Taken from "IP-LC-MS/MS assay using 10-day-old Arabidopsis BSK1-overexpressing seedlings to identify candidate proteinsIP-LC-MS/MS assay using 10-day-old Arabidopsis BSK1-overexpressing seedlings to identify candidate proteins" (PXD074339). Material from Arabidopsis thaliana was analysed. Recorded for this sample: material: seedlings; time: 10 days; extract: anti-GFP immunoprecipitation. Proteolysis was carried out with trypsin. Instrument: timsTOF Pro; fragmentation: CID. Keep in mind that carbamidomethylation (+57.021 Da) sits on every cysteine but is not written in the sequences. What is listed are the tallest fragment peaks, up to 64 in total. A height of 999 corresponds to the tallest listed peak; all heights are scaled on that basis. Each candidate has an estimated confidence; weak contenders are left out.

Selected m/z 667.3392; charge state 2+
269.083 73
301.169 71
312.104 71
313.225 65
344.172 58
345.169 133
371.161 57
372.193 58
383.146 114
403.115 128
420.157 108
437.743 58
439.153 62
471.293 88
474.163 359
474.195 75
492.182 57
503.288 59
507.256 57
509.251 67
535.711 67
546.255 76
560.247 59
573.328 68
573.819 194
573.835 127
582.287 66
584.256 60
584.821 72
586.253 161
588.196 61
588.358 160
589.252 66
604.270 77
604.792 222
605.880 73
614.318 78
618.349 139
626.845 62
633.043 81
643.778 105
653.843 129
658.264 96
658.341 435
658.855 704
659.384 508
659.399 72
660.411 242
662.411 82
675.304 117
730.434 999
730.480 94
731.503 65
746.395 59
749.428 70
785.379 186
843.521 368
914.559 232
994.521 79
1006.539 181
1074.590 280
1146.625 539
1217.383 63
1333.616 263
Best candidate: QMCAIAASNVIR (99%)
Modifications: only the fixed ones | Formula: C54H96N18O17S2 | Monoisotopic mass: 1332.6642 Da | Cleavages seen: 6 of 11 | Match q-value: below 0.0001
Annotation:
mz,ion
588.358,y5
659.399,y6
730.434,y7
843.521,y8
914.559,y9
1074.590,y10
604.270,b5
675.304,b6
403.115,b3-NH3
586.253,b5-H2O
658.341,parent-H2O 2+
372.193,int ASNV